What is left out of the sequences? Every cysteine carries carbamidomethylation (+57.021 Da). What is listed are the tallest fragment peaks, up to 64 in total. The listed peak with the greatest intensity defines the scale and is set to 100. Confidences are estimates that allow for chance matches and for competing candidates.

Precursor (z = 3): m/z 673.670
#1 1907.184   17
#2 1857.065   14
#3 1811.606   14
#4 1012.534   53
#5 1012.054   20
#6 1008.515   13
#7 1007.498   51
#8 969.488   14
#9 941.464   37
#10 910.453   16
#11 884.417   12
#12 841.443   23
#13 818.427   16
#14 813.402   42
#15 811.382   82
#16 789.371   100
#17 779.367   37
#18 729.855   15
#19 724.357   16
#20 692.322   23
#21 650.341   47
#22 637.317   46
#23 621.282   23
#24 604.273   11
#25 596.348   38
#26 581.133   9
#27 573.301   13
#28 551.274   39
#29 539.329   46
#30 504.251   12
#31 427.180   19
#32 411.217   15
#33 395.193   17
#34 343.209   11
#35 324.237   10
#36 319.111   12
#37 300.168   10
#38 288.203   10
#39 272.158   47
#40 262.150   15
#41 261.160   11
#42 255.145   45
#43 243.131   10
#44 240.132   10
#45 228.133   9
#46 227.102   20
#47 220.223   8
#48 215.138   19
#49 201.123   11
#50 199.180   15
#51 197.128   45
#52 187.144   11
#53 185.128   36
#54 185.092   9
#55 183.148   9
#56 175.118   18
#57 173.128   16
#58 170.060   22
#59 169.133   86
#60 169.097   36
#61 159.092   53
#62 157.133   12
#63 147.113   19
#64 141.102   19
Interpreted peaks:
  147.113 y1 +K
  411.217 y3 +YT
  637.317 y5 +PE
  724.357 y6 +S
  811.382 y7 +S
  910.453 y8 +V
  1007.498 y9 +P
  504.251 y9(2+)
  551.274 b4
  650.341 b5 +V
  813.402 b6 +Y
  941.464 b8 +AG
  159.092 immonium W
First choice: (+43.01)-LWAHVYAGAPVSSPEYTK - almost certain
Mods: carbamylation on the N-terminus
Molecular formula: C94H135N23O27
Calculated mass: 2017.9898 Da
Intensity explained: 29%
Taxon: Homo sapiens
Precursor neutral mass: 2017.988 Da

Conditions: This sample is of Homo sapiens origin. The sample: material: cultured cells; fraction: HILIC fraction 10. The protein sample was treated with trypsin for digestion. The spectra were recorded with HCD fragmentation.